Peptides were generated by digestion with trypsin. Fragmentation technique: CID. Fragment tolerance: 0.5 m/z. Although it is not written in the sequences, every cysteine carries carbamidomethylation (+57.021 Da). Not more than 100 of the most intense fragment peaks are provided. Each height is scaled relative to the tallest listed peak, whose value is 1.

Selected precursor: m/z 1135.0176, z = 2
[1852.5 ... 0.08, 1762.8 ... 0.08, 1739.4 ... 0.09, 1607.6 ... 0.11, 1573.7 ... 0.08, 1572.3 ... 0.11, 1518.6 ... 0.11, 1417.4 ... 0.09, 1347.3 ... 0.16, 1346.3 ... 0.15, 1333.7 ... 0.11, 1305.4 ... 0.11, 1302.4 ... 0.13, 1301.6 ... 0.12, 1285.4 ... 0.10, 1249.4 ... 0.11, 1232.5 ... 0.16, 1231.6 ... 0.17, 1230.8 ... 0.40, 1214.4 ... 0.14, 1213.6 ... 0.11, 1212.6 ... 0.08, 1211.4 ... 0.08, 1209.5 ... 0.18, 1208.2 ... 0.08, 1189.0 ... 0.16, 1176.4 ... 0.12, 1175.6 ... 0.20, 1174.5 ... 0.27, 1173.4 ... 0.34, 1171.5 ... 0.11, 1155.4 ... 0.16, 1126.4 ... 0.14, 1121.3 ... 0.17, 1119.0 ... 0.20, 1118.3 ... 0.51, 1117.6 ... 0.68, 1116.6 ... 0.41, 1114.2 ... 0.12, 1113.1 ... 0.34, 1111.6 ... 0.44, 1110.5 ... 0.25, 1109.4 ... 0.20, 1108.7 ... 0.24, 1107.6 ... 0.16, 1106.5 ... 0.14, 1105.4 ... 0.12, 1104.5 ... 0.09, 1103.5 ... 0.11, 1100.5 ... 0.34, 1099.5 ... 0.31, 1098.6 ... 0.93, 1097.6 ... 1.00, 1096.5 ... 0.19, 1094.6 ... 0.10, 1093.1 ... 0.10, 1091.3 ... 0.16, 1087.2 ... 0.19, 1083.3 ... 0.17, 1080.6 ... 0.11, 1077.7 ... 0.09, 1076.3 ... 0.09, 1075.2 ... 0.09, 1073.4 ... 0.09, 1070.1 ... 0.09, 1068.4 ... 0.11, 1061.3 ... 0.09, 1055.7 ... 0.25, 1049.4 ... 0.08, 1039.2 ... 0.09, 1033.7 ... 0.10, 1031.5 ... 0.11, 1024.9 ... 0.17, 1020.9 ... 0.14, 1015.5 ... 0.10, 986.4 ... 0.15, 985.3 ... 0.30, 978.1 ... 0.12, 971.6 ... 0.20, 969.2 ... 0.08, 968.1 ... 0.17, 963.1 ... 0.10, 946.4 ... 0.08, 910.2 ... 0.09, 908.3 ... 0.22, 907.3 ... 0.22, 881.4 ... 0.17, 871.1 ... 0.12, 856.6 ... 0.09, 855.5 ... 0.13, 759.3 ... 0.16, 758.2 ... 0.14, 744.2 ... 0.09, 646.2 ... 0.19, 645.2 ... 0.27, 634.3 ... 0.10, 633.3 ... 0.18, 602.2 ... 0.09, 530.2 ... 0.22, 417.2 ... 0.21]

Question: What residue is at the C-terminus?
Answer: The residue is arginine (R).

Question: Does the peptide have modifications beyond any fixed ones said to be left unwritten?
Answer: Negative.

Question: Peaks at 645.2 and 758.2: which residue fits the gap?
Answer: For a gap of 113.0, the match is leucine or isoleucine (L/I), with residue mass 113.1.

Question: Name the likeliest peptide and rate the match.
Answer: YACIDETDGAGMNLLDINQR
ID confidence: 0.99

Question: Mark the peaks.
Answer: 417.2 [y_3] | 530.2 [y_4] | 645.2 [y_5] | 758.2 [y_6] | 759.3 [y_14++] | 881.4 [y_16++] | 968.1 [b_8] | 969.2 [b_8 iso1] | 985.3 [y_8] | 986.4 [y_8 iso1] | 1096.5 [b_10] | 1116.6 [y_9] | 1173.4 [y_10] | 1174.5 [y_10 iso1] | 1301.6 [y_12] | 1607.6 [b_15-NH3] | 1739.4 [b_16]

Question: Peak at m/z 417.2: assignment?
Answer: Ion: y_3. m/z: 417.2. Corresponds to the last 3 residues (NQR), charge 1+.

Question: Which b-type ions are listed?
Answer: b8, b10 and b16.

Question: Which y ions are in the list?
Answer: y3, y4, y5, y6, y8, y9, y10, y12, y14 and y16.

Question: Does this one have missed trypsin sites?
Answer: None present.